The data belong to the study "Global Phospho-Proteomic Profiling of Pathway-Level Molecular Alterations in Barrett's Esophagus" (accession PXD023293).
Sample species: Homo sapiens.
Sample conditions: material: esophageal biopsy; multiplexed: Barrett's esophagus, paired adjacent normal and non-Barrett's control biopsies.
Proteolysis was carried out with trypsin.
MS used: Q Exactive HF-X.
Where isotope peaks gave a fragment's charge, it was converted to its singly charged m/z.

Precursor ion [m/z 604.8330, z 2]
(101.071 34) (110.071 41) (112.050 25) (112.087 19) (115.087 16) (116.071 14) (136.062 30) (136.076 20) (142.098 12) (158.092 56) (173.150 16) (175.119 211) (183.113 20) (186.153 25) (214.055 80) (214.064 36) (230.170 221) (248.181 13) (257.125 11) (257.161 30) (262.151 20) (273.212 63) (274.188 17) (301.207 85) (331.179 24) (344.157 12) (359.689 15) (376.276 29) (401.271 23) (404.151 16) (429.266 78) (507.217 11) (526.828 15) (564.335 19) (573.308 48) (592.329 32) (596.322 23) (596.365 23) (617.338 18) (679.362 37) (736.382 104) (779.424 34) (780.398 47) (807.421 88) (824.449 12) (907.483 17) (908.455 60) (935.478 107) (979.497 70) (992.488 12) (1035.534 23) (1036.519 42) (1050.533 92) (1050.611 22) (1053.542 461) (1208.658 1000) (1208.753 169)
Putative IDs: {"(+229.16)-AQYSGAQVR": "very high, 99%"}
Bonds covered: 8 of 8
Source protein: Elongation factor 1-gamma (EEF1G, P26641)
Protein positions: 22-30
Neutral mass: 1207.651 Da
Order not shown by the fragments: none
Fragment annotation:
  101.07 Q immonium
  112.09 R-NH3 immonium
  136.08 Y immonium
  158.09 y1-NH3
  175.12 y1
  230.17 cleaved tag
  257.13 int(GAQ)
  257.16 y2-NH3
  273.21 a1
  274.19 y2
  301.21 b1
  344.16 int(SGAQ)
  401.27 a2
  429.27 b2
  564.34 a3
  592.33 b3
  596.32 precursor-NH3(2+)
  617.34 y6
  679.36 b4
  736.38 b5
  779.42 a6
  780.40 y7
  807.42 b6
  907.48 a7
  908.46 y8
  935.48 b7
  1208.66 precursor